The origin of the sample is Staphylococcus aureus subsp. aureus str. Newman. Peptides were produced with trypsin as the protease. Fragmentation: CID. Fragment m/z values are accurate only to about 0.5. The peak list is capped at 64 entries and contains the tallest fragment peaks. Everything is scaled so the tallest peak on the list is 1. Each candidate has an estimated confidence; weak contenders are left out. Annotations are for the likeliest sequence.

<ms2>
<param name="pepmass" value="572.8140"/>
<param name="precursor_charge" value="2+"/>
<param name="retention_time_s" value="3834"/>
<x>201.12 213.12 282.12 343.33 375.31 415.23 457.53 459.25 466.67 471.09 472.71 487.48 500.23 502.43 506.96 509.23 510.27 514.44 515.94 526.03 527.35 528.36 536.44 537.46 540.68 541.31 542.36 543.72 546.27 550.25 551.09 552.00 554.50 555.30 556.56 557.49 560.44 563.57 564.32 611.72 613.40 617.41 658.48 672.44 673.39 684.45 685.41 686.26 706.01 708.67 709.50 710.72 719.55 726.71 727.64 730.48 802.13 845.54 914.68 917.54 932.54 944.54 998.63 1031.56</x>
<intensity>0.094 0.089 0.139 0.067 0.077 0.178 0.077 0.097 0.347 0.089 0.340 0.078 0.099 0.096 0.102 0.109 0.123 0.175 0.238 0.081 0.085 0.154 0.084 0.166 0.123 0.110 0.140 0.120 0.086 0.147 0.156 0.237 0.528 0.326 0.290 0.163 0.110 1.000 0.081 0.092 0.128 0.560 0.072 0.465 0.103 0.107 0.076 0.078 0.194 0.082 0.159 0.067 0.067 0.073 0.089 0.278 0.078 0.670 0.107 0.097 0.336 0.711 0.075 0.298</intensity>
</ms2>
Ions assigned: 563.57 p-H2O²⁺, 944.54 y8, 845.54 y7, 617.41 y5, 472.71 y8²⁺, 1031.56 y9, 730.48 y6, 415.23 b4, 528.36 b5, 510.27 b5-H2O, 201.12 b2, 375.31 y3, 998.63 b9
Sequence: ISVDINQVEK
Match confidence: almost certain
Mods: none
Calculated mass: 1143.6136 Da
Precursor mass error: -0.1 ppm
Share of listed intensity explained: 38%
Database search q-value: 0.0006
Species: Staphylococcus aureus
Order taken from the database: N6-Q7, V8-E9